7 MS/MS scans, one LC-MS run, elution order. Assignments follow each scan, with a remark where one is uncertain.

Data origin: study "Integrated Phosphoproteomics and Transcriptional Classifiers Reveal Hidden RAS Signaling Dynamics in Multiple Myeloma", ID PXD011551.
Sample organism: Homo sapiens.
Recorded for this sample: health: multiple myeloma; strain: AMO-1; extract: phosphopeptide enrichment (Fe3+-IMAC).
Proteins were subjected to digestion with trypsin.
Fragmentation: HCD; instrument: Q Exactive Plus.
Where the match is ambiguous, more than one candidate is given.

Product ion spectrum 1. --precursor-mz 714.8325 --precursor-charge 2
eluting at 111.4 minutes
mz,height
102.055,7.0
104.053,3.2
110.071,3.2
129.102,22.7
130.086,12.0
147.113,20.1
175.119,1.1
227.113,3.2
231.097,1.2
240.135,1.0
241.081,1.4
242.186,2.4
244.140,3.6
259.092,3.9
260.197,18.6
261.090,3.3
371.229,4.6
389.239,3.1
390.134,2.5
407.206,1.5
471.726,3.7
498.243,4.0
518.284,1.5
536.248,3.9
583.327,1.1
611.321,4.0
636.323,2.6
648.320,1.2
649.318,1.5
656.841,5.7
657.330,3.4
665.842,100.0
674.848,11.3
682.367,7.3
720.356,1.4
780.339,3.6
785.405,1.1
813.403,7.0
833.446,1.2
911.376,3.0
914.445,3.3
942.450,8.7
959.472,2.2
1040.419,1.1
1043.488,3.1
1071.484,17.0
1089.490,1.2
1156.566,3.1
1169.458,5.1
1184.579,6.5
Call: SRQGS[+79.9663]LAMEELK
Estimated confidence: very high
Other possibilities: none
Elemental formula: C55H98N17O23PS
Error: +1.7 ppm
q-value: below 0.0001
Protein match: Leukosialin (SPN, P16150)
Protein's organism: Homo sapiens
Assigned peaks: 147.113 -> y1+, 260.197 -> y2+, 389.239 -> y3+, 518.284 -> y4+, 649.318 -> y5+, 720.356 -> y6+, 833.446 -> y7+, 244.140 -> b2+, 780.339 -> b7+, 911.376 -> b8+, 1040.419 -> b9+, 1169.458 -> b10+, 129.102 -> y1-H2O+, 130.086 -> y1-NH3+, 242.186 -> y2-H2O+, 371.229 -> y3-H2O+, 959.472 -> y9-H3PO4+, 227.113 -> b2-NH3+, 498.243 -> b5-H3PO4+, 611.321 -> b6-H3PO4+, 682.367 -> b7-H3PO4+, 813.403 -> b8-H3PO4+, 407.206 -> b8-H3PO4++, 942.450 -> b9-H3PO4+, 471.726 -> b9-H3PO4++, 1071.484 -> b10-H3PO4+, 536.248 -> b10-H3PO4++, 1184.579 -> b11-H3PO4+, 665.842 -> precursor-H3PO4++, 231.097 -> int. EE-CO, 241.081 -> int. EE-H2O, 259.092 -> int. EE, 261.090 -> int. ME, 390.134 -> int. MEE, 102.055 -> imm E, 104.053 -> imm M

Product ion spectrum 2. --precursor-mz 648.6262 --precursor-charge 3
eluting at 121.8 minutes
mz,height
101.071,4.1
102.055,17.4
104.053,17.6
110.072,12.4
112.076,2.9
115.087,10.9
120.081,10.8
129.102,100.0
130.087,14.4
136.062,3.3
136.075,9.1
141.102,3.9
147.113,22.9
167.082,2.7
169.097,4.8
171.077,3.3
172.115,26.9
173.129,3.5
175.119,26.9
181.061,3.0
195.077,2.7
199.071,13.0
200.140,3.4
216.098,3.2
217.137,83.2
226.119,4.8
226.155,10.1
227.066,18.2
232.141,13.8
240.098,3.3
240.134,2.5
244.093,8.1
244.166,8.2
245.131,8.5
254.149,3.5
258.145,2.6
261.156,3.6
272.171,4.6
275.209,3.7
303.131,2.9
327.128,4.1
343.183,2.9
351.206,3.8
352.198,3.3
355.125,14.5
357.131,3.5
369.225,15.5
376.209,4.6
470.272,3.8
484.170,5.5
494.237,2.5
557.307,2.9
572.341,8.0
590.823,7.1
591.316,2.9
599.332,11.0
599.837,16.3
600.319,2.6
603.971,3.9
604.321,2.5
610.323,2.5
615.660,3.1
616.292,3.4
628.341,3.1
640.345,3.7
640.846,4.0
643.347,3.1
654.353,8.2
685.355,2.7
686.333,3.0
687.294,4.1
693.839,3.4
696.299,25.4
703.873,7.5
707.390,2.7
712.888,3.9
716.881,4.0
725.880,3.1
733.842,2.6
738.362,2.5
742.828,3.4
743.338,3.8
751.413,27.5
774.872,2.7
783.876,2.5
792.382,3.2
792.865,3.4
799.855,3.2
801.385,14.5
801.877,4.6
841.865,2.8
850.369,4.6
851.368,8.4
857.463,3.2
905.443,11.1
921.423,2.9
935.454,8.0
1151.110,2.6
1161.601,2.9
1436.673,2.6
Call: MITNSLNHDS[+79.9663]PPSTPPR
Estimated confidence: high
Other possibilities: none
Elemental formula: C78H127N24O30PS
Error: -2.1 ppm
Protein match: Uncharacterized protein C19orf47 (C19orf47, Q8N9M1)
Protein's organism: Homo sapiens
Assigned peaks: 175.119 -> y1+, 272.171 -> y2+, 369.225 -> y3+, 470.272 -> y4+, 557.307 -> y5+, 654.353 -> y6+, 751.413 -> y7+, 376.209 -> y7++, 742.828 -> y13++, 799.855 -> y14++, 850.369 -> y15++, 245.131 -> b2+, 352.198 -> y3-NH3+, 935.454 -> y9-H3PO4+, 693.839 -> y13-H3PO4++, 801.385 -> y15-H3PO4++, 841.865 -> y15-NH3++, 217.137 -> a2+, 303.131 -> int. TNS, 104.053 -> imm M, 110.072 -> imm H

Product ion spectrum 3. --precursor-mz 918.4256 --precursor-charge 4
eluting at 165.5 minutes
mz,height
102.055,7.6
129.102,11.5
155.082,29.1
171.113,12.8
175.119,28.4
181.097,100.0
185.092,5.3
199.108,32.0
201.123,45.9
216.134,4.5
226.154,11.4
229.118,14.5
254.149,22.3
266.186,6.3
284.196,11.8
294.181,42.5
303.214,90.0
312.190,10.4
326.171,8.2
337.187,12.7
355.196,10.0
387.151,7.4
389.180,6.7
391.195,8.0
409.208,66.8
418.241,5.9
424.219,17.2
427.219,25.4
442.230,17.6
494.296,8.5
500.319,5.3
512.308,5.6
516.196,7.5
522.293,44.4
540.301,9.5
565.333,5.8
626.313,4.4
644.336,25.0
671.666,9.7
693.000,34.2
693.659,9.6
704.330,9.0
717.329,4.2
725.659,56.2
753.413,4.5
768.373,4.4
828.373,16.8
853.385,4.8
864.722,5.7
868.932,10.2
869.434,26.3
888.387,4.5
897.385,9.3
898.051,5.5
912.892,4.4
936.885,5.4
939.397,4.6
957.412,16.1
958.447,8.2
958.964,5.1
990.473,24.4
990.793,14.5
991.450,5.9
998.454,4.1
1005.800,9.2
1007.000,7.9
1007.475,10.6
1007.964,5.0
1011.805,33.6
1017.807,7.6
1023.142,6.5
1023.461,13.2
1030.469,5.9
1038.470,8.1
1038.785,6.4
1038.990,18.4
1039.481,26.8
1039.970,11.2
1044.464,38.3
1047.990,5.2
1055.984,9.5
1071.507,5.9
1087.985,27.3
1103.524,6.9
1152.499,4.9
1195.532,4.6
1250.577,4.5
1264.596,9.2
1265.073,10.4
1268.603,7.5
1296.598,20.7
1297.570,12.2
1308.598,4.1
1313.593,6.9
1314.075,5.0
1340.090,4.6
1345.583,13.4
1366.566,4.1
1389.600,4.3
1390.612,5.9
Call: DLPTIPGVTSPSSDEPPM[+15.9949]EASQSHLRNS[+79.9663]PEDKR
Estimated confidence: low
Other possibilities: DLPTIPGVTSPSSDEPPM[+15.9949]EAS[+79.9663]QSHLRNSPEDKR (very low); DLPTIPGVTSPSSDEPPM[+15.9949]EASQS[+79.9663]HLRNSPEDKR (very low)
Positional isomers that this scan does not fully resolve.
Protein match: Eukaryotic translation initiation factor 4E-binding protein 1 (EIF4EBP1, Q13541)
Protein's organism: Homo sapiens
Assigned peaks (best match): 175.119 -> y1+, 303.214 -> y2+, 418.241 -> y3+, 644.336 -> y5+, 1087.985 -> y18++, 725.659 -> y18+++, 1152.499 -> y19++, 1345.583 -> y23++, 897.385 -> y23+++, 1044.464 -> y28+++, 229.118 -> b2+, 326.171 -> b3+, 427.219 -> b4+, 540.301 -> b5+, 990.473 -> y17-H3PO4++, 1038.990 -> y18-H3PO4++, 1055.984 -> y18-CH4SO++, 1103.524 -> y19-H3PO4++, 1296.598 -> y23-H3PO4++, 409.208 -> b4-H2O+, 522.293 -> b5-H2O+, 201.123 -> a2+, 512.308 -> a5+, 155.082 -> int. PG, 171.113 -> int. PT-CO, 181.097 -> int. PT-H2O, 185.092 -> int. SP, 199.108 -> int. PT, 254.149 -> int. PGV, 294.181 -> int. LPT-H2O, 312.190 -> int. LPT, 355.196 -> int. PGVT, 387.151 -> int. PSSD, 442.230 -> int. PGVTS, 516.196 -> int. PSSDE, 565.333 -> int. PTIPGV, 102.055 -> imm E

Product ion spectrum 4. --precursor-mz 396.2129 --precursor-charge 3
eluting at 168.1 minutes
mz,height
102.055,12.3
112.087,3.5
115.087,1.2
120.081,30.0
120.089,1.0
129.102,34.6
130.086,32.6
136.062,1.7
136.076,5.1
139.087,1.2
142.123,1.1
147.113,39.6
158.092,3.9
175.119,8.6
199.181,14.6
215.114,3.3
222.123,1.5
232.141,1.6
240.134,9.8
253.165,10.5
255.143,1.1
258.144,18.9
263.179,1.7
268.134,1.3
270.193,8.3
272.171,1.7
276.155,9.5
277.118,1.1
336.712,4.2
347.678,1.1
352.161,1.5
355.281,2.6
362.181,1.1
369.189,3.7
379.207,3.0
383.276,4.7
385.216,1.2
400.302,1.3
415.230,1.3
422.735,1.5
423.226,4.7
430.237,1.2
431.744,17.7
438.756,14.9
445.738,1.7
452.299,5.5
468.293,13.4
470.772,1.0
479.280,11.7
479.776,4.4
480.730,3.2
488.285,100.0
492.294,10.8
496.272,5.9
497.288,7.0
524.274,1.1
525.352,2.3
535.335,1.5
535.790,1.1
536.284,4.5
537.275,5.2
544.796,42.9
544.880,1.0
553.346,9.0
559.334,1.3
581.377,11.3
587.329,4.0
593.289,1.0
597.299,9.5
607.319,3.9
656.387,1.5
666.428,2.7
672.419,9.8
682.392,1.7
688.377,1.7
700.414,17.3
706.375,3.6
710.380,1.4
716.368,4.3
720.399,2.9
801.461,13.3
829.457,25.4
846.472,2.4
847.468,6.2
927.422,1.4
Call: ILRLS[+79.9663]TFEK
Estimated confidence: high
Other possibilities: ILRLST[+79.9663]FEK (very low)
Positional isomers that this scan does not fully resolve.
Elemental formula: C51H88N13O17P
Error: +0.8 ppm
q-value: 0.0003
Protein match: Serine/threonine-protein kinase 10 (STK10, O94804)
Protein's organism: Homo sapiens
Assigned peaks (best match): 147.113 -> y1+, 276.155 -> y2+, 423.226 -> y3+, 524.274 -> y4+, 480.730 -> y7++, 537.275 -> y8++, 383.276 -> b3+, 129.102 -> y1-H2O+, 130.086 -> y1-NH3+, 258.144 -> y2-H2O+, 593.289 -> y5-H3PO4+, 706.375 -> y6-H3PO4+, 431.744 -> y7-H3PO4++, 488.285 -> y8-H3PO4++, 666.428 -> b6-H3PO4+, 199.181 -> a2+, 355.281 -> a3+, 270.193 -> int. LR, 277.118 -> int. FE, 102.055 -> imm E, 112.087 -> imm R-NH3, 120.081 -> imm F

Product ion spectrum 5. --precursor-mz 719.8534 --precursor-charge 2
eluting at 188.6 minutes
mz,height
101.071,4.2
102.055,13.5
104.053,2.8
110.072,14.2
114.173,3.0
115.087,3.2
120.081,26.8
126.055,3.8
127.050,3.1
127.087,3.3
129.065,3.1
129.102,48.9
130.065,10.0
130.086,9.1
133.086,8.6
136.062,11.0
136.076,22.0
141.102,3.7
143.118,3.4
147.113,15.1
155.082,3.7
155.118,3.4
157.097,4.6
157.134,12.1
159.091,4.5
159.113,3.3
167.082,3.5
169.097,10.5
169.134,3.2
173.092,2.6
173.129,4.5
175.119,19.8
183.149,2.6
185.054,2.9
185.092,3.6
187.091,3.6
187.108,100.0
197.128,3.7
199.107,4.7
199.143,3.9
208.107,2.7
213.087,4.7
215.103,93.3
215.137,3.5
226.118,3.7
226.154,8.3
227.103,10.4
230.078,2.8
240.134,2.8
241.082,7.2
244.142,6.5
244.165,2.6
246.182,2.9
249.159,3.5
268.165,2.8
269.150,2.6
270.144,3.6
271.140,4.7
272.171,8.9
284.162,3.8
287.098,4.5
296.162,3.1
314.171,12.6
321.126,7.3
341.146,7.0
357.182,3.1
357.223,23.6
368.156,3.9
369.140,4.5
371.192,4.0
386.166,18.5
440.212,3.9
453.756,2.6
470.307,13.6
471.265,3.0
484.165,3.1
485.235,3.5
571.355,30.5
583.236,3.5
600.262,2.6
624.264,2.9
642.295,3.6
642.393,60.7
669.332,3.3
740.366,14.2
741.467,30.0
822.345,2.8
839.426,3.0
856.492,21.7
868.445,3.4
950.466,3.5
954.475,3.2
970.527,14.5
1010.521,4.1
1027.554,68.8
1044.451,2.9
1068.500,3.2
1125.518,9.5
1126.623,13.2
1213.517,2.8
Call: DVVGNDVATILS[+79.9663]R
Estimated confidence: very high
Other possibilities: none
Elemental formula: C57H100N17O24P
Error: +4.0 ppm
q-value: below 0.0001
Protein match: Actin-binding protein WASF2 (WASF2, Q9Y6W5)
Protein's organism: Homo sapiens
Assigned peaks: 175.119 -> y1+, 669.332 -> y5+, 740.366 -> y6+, 1068.500 -> y9+, 1125.518 -> y10+, 215.103 -> b2+, 314.171 -> b3+, 371.192 -> b4+, 485.235 -> b5+, 600.262 -> b6+, 244.142 -> y2-H3PO4+, 357.223 -> y3-H3PO4+, 470.307 -> y4-H3PO4+, 571.355 -> y5-H3PO4+, 642.393 -> y6-H3PO4+, 741.467 -> y7-H3PO4+, 856.492 -> y8-H3PO4+, 970.527 -> y9-H3PO4+, 1027.554 -> y10-H3PO4+, 1126.623 -> y11-H3PO4+, 296.162 -> b3-H2O+, 583.236 -> b6-NH3+, 187.108 -> a2+, 129.102 -> int. VG-CO, 155.082 -> int. AT-H2O, 157.097 -> int. VG, 173.092 -> int. AT, 197.128 -> int. TI-H2O, 199.143 -> int. VV, 215.137 -> int. TI, 230.078 -> int. ND, 271.140 -> int. VGN, 287.098 -> int. GND, 386.166 -> int. VGND

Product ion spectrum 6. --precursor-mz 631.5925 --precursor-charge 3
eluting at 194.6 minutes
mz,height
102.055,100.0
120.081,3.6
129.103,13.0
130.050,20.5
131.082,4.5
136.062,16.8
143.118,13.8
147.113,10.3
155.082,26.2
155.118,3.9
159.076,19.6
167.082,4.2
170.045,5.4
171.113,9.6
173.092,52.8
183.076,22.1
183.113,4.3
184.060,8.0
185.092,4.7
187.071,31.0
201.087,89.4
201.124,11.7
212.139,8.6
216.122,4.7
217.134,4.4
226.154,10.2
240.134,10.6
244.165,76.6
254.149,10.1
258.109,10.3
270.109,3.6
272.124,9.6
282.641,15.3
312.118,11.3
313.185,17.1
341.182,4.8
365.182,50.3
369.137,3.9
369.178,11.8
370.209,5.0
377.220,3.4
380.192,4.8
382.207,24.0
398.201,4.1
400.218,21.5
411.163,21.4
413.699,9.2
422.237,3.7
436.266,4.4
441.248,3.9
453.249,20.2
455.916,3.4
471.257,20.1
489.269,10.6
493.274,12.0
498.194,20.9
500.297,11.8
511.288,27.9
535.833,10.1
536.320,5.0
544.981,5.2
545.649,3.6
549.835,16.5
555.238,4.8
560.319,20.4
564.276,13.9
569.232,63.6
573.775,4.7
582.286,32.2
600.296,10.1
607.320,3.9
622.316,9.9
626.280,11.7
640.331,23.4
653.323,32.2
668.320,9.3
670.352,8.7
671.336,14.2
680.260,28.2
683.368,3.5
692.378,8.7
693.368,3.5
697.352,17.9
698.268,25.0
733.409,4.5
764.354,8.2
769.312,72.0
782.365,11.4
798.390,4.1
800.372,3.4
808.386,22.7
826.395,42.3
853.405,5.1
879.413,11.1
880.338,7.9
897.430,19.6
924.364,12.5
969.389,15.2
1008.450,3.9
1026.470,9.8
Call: ASLGS[+79.9663]LEGEAEAEASS[+79.9663]PK
Estimated confidence: high
Other possibilities: none
Elemental formula: C71H119N19O37P2
Error: +3.5 ppm
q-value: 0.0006
Protein match: Neuroblast differentiation-associated protein AHNAK (AHNAK, Q09666)
Protein's organism: Homo sapiens
Assigned peaks: 147.113 -> y1+, 244.165 -> y2+, 411.163 -> y3+, 498.194 -> y4+, 569.232 -> y5+, 698.268 -> y6+, 769.312 -> y7+, 969.389 -> y9+, 159.076 -> b2+, 924.364 -> b9+, 129.103 -> y1-H2O+, 226.154 -> y2-H2O+, 313.185 -> y3-H3PO4+, 400.218 -> y4-H3PO4+, 471.257 -> y5-H3PO4+, 600.296 -> y6-H3PO4+, 680.260 -> y6-H2O+, 671.336 -> y7-H3PO4+, 800.372 -> y8-H3PO4+, 880.338 -> y8-H2O+, 254.149 -> b3-H2O+, 398.201 -> b5-H3PO4+, 511.288 -> b6-H3PO4+, 640.331 -> b7-H3PO4+, 697.352 -> b8-H3PO4+, 826.395 -> b9-H3PO4+, 897.430 -> b10-H3PO4+, 1026.470 -> b11-H3PO4+, 131.082 -> a2+, 258.109 -> int. GEA, 272.124 -> int. AEA, 102.055 -> imm E

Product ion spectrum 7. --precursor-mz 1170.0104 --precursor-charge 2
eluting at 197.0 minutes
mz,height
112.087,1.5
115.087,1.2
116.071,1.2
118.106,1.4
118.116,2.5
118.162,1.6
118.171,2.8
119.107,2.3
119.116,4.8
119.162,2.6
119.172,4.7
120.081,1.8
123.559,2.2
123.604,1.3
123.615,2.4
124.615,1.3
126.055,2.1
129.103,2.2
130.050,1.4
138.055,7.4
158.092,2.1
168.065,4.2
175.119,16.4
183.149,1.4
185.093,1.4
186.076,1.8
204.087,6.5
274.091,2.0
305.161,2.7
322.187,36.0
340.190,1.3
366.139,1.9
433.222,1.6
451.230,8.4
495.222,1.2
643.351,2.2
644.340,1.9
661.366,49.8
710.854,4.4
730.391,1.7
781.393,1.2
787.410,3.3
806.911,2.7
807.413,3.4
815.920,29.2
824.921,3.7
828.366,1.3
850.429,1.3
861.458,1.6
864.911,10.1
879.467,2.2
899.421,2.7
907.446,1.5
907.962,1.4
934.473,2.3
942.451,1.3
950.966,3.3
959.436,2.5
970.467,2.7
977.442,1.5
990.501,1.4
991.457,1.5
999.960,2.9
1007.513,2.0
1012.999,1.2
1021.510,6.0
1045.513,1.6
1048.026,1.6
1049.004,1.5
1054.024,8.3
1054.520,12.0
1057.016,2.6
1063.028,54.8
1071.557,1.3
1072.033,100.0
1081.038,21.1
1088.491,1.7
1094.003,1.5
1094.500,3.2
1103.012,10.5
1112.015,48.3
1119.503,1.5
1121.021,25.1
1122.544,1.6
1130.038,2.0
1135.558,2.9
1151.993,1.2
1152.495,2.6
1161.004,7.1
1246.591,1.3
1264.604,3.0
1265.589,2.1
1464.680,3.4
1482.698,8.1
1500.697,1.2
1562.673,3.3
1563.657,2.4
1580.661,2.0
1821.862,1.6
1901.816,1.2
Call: ELSNS[+79.9663]PLRENSFGS[+79.9663]PLEFR
Estimated confidence: high
Other possibilities: ELS[+79.9663]NSPLRENSFGS[+79.9663]PLEFR (very low)
Positional isomers that this scan does not fully resolve.
Elemental formula: C95H149N27O38P2
Error: +1.3 ppm
Protein match: Serine/arginine repetitive matrix protein 2 (SRRM2, Q9UQ35)
Protein's organism: Homo sapiens
Assigned peaks (best match): 175.119 -> y1+, 322.187 -> y2+, 451.230 -> y3+, 661.366 -> y5+, 828.366 -> y6+, 864.911 -> y14++, 977.442 -> b8+, 158.092 -> y1-NH3+, 305.161 -> y2-NH3+, 433.222 -> y3-H2O+, 643.351 -> y5-H2O+, 644.340 -> y5-NH3+, 730.391 -> y6-H3PO4+, 787.410 -> y7-H3PO4+, 934.473 -> y8-H3PO4+, 1021.510 -> y9-H3PO4+, 1135.558 -> y10-H3PO4+, 1264.604 -> y11-H3PO4+, 710.854 -> y12-H3PO4++, 815.920 -> y14-H3PO4++, 899.421 -> y15-H3PO4++, 999.960 -> y17-H3PO4++, 879.467 -> b8-H3PO4+, 959.436 -> b8-H2O+, 1122.544 -> b10-H3PO4+, 1580.661 -> b14-H3PO4+, 1121.021 -> precursor-H3PO4++, 1161.004 -> precursor-H2O++, 340.190 -> int. PLE, 112.087 -> imm R-NH3, 120.081 -> imm F